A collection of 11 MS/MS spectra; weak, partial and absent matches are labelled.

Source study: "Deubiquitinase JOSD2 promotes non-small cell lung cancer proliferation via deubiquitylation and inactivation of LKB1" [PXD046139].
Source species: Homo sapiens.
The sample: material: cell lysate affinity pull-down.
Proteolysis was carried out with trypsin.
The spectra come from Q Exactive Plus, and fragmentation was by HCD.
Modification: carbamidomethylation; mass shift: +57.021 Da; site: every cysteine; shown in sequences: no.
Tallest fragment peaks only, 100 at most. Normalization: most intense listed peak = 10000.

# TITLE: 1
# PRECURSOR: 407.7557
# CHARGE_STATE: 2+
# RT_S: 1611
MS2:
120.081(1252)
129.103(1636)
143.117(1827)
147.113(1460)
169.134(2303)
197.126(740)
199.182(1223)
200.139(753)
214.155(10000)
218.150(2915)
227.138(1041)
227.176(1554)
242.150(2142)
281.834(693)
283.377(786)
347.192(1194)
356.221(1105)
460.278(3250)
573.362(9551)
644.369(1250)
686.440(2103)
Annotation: 214.155 = a2+, 573.362 = y5+, 460.278 = y4+, 218.150 = y2+, 242.150 = b2+, 129.103 = y1-H2O+, 227.176 = int. LL, 147.113 = y1+, 199.182 = int. LL-CO, 347.192 = y3+, 356.221 = int. LLE, 200.139 = y2-H2O+
Best hit: IQLLEAK
Conf.: 90%

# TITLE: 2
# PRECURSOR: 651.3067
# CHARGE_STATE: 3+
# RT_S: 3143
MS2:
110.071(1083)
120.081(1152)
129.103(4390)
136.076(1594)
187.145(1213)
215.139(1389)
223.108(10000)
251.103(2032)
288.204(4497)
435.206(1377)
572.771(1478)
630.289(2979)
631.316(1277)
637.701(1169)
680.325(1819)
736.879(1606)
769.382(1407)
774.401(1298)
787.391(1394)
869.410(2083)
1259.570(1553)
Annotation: 223.108 = a2+, 288.204 = y2+, 630.289 = y10++, 251.103 = b2+, 136.076 = imm Y, 1259.570 = y10+, 572.771 = y9++, 215.139 = int. TL, 187.145 = int. TL-CO, 120.081 = imm F, 110.071 = imm H
Best hit: SYETLVDFDNHLDDIR
Conf.: 90%

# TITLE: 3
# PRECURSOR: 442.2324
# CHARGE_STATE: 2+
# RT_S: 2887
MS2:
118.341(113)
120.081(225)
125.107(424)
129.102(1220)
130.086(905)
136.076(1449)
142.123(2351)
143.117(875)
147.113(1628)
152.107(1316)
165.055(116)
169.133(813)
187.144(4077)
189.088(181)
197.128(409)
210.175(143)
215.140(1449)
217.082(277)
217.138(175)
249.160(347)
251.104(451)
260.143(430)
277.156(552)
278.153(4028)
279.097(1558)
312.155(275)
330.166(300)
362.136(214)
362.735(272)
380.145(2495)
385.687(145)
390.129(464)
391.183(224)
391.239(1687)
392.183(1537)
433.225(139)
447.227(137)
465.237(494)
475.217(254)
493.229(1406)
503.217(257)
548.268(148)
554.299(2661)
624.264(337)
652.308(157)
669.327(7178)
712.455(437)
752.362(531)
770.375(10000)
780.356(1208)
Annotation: 770.375 = y6+, 669.327 = y5+, 187.144 = a2+, 380.145 = int. TYD, 391.239 = y3+, 147.113 = y1+, 279.097 = int. YD, 136.076 = imm Y, 215.140 = b2+, 493.229 = b4+, 129.102 = y1-H2O+, 130.086 = y1-NH3+, 752.362 = y6-H2O+, 465.237 = a4+, 251.104 = int. YD-CO, 197.128 = b2-H2O+, 475.217 = b4-H2O+, 120.081 = imm F, 362.136 = int. TYD-H2O, 652.308 = y5-NH3+, 385.687 = y6++, 433.225 = precursor-H2O++
Best hit: ITYDFPK
Conf.: 45%
Alternatives: ITDYFPK [10%]

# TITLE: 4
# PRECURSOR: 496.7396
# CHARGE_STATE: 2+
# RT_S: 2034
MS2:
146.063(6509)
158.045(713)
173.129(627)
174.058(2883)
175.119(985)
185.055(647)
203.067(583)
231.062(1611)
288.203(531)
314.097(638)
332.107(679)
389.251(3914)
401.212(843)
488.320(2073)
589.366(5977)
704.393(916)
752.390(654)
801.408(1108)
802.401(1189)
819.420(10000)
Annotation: 819.420 = y7+, 146.063 = a1+, 174.058 = b1+, 488.320 = y4+, 802.401 = y7-NH3+, 801.408 = y7-H2O+, 175.119 = y1+, 704.393 = y6+, 401.212 = y7-H2O++, 332.107 = int. DES, 314.097 = int. DES-H2O, 288.203 = y2+
Best hit: (ac)-MDESSLLR
Conf.: 85%

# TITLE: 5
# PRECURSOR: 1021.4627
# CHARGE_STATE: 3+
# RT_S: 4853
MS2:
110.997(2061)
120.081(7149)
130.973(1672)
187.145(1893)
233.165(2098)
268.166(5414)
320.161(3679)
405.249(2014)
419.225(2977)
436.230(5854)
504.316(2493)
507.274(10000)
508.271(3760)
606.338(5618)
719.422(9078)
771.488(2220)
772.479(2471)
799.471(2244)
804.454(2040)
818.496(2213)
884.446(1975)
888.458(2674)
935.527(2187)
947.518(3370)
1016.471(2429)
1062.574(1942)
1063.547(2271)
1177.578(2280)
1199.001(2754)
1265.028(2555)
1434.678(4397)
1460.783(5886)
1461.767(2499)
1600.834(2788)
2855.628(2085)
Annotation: none
Best hit: unknown

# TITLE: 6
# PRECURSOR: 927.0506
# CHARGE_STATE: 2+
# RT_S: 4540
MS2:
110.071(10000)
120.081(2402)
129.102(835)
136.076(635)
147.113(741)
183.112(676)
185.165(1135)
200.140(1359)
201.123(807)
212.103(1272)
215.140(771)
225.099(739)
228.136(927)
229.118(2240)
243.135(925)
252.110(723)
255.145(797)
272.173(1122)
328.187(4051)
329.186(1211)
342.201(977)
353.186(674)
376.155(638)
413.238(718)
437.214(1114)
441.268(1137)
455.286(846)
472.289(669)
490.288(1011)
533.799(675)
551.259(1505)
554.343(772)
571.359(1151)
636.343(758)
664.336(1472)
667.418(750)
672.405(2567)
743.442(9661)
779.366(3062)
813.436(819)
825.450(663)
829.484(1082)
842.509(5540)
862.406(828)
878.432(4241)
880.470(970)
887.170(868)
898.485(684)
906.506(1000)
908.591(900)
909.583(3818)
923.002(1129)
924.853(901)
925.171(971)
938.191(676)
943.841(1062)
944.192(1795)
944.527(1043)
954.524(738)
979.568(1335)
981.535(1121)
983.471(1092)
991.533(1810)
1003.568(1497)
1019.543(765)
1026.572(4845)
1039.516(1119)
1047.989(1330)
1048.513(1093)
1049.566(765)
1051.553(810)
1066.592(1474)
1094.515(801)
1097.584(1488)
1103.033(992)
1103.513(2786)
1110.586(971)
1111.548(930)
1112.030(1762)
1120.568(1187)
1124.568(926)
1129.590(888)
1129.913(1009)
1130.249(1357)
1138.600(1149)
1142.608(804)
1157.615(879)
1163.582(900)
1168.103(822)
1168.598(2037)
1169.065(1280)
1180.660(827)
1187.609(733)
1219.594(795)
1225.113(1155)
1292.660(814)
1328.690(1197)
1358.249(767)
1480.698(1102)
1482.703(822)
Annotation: 909.583 = b9+, 571.359 = y5+, 185.165 = a2+, 944.527 = y8+, 813.436 = y7-H2O+, 472.289 = y4+
Best hit: VIPSGIIKTIEMVTPVR
Conf.: 25%

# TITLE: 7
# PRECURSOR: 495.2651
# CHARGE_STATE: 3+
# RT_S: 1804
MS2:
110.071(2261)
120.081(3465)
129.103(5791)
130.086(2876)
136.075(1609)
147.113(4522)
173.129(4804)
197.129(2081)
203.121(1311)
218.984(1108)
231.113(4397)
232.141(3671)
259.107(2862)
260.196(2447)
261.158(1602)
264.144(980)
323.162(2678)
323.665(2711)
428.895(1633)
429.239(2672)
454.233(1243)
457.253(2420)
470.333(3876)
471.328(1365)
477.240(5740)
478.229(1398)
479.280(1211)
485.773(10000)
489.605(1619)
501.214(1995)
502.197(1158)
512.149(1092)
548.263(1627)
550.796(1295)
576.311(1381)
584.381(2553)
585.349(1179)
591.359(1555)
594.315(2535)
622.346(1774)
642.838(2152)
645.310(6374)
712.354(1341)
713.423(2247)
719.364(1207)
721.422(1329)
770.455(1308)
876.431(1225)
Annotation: none
Best hit: unassigned

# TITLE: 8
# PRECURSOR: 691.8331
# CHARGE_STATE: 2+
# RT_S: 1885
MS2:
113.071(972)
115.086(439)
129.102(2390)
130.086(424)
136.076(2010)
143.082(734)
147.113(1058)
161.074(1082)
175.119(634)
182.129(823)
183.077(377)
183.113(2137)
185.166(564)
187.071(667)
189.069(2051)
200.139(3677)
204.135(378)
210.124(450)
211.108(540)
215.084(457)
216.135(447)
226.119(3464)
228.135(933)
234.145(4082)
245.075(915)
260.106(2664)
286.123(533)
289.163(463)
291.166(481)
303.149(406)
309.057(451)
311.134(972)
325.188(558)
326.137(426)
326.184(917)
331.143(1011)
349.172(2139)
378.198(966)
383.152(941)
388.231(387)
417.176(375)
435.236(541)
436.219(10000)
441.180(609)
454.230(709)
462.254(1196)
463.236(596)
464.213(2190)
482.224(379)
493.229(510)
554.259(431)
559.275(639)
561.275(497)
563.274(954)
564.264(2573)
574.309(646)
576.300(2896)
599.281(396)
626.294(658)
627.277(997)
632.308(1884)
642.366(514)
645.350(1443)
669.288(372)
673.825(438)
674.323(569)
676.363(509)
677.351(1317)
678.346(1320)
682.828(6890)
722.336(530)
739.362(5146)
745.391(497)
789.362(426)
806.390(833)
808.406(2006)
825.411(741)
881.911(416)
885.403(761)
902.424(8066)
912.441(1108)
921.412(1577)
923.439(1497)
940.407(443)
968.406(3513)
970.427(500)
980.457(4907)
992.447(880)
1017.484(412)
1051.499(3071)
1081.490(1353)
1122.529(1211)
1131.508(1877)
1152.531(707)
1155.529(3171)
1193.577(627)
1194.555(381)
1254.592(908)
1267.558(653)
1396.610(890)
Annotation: none
Best hit: no reliable match

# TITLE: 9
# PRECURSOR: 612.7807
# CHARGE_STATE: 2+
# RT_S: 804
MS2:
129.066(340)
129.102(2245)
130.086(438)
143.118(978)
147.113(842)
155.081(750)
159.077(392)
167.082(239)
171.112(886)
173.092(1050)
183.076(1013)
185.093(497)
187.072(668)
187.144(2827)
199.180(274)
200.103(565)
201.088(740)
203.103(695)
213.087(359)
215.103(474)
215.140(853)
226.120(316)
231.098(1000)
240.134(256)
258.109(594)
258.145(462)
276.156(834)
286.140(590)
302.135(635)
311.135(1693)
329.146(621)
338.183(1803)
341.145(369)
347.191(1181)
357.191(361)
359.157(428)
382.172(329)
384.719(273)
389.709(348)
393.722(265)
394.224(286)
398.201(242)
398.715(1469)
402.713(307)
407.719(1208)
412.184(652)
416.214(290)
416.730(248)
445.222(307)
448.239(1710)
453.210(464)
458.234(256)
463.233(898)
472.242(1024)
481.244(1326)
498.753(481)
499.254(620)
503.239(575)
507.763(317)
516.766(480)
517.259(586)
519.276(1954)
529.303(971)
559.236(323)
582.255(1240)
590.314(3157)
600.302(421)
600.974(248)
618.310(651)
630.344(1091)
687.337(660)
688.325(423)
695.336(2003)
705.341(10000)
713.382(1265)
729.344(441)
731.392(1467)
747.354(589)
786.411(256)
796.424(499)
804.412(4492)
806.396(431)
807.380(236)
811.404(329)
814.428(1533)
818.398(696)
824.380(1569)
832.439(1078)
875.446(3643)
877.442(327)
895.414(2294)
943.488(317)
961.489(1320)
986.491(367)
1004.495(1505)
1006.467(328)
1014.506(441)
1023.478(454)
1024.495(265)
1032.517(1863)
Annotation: none
Best hit: no peptide assigned

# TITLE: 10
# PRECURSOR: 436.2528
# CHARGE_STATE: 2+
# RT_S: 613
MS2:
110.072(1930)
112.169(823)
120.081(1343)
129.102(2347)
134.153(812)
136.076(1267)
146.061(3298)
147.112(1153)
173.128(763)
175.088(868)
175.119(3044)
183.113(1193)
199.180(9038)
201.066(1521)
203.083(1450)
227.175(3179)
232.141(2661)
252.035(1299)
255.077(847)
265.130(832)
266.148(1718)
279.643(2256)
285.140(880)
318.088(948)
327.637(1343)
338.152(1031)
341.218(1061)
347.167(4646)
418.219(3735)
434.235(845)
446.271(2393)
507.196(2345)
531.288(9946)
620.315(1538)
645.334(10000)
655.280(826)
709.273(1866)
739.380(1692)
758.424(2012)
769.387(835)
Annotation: 645.334 = y6+, 531.288 = y5+, 199.180 = a2+, 227.175 = b2+, 175.119 = y1+, 266.148 = y5++, 341.218 = b3+, 434.235 = y4+
Best hit: LLNPSATR
Conf.: 85%

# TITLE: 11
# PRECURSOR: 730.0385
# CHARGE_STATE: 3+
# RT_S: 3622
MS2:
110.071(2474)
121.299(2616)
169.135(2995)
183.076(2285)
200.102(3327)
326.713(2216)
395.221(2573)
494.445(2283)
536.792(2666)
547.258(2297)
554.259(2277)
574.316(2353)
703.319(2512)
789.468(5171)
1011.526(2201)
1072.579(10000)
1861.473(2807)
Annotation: 1072.579 = y10+, 789.468 = y7+, 200.102 = b2+, 536.792 = y10++, 183.076 = b2-NH3+
Best hit: AQPSSASYQPVPADPFAIVSR
Conf.: 60%